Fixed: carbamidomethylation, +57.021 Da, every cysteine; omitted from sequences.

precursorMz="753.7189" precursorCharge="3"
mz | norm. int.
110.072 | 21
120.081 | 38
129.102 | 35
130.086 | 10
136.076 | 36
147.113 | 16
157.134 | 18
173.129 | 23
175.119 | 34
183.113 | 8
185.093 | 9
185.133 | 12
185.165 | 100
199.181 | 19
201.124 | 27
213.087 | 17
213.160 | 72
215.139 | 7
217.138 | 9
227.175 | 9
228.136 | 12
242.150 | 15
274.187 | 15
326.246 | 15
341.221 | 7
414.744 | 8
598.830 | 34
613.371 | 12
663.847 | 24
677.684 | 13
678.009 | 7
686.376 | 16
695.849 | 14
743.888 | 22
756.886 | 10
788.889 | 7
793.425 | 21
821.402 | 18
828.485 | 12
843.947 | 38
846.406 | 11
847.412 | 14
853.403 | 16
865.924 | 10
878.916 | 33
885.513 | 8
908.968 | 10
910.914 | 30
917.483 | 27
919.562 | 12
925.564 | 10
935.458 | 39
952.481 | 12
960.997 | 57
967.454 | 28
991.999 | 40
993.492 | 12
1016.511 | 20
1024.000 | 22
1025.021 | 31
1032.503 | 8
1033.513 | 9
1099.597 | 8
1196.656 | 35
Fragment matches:
y1: 175.119
y7: 828.485
y7^2: 414.744
y12^2: 695.849
y14^2: 788.889
y15^2: 853.403
y16^2: 910.914
y17^2: 967.454
y18^2: 1024.000
b2: 213.160
b3: 326.246
y12-64^2: 663.847
y14-64^2: 756.886
y15-64^2: 821.402
y16-64^2: 878.916
y17-64^2: 935.458
y18-64^2: 991.999
a2: 185.165
Shortlist: {"LVILDEADAM[Oxidation]TQDAQNALRR": "90%"}
Molecular formula: C93H159N29O34S
Error: +1.1 ppm
Backbone bonds with an ion: 8 of 19
Neutral mass: 2258.135 Da
Residues the ladder does not order: L1-V2, A7-D8, A9-D13, A14-R19

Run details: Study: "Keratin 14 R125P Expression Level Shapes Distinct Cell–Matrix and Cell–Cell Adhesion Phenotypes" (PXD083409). Organism of origin: Homo sapiens. Conditions of this sample: material: integrin adhesion complexes from keratinocytes; time: 72 h culture; extract: DTBP-crosslinked integrin adhesion complex isolation, in-gel trypsin digestion. enzyme=trypsin. Analysis was carried out on Q Exactive HF.